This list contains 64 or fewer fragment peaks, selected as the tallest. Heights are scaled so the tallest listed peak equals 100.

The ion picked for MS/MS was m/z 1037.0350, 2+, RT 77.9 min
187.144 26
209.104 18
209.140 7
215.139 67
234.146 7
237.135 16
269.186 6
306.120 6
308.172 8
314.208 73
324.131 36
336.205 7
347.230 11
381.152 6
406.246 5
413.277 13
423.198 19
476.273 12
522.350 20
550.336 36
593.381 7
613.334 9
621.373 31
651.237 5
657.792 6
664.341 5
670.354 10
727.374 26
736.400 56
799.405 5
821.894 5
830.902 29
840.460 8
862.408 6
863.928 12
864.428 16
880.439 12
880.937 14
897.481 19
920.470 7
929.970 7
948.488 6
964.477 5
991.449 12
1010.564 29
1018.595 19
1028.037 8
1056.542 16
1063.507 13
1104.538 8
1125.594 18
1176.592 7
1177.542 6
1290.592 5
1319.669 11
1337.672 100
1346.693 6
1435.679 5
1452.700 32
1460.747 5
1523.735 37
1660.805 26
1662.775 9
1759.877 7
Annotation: [(1337.672, "y13"), (314.208, "b3"), (215.139, "b2"), (736.400, "b7"), (1523.735, "y15"), (324.131, "int(HAD)"), (550.336, "b5"), (1452.700, "y14"), (621.373, "b6"), (830.902, "y16++"), (1010.564, "y10"), (187.144, "a2"), (727.374, "y7"), (1660.805, "y16"), (897.481, "y9"), (423.198, "int(VHAD)"), (209.104, "int(HA)"), (1125.594, "y11"), (864.428, "b17++ 13C"), (237.135, "int(VH)"), (880.937, "y17++ 13C"), (1063.507, "b10"), (413.277, "b4"), (476.273, "y4"), (863.928, "b17++"), (880.439, "y17++"), (347.230, "y3"), (1319.669, "y13-H2O"), (670.354, "y6"), (613.334, "y5"), (1028.037, "p-H2O++"), (308.172, "int(VHA)"), (840.460, "y8"), (920.470, "b18++"), (234.146, "y2"), (336.205, "int(VVH)"), (929.970, "y18++"), (593.381, "a6"), (1176.592, "b11"), (1759.877, "y17"), (209.140, "int(VH-CO)"), (948.488, "b9"), (1346.693, "b13"), (381.152, "int(GGHE)"), (1435.679, "y14-NH3"), (1460.747, "b15"), (799.405, "b16++"), (821.894, "y16-H2O++")]
Candidate: TLVVHADPDDLGLGGHELSK
How sure: firm, 99%
Modified residues: none
Precursor error: +0.8 ppm
Cleavages seen: 16 of 19
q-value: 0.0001
Order not shown by the fragments: T1-L2, P8-D9, S19-K20

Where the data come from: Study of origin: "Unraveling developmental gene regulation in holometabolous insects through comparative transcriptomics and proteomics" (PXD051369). The sample under study is from Bombyx mori. Conditions of this sample: material: whole animal; time: egg, freshly laid (white); stage: egg. The proteins underwent trypsin digestion. Spectra from Orbitrap Exploris 480, fragmentation method HCD.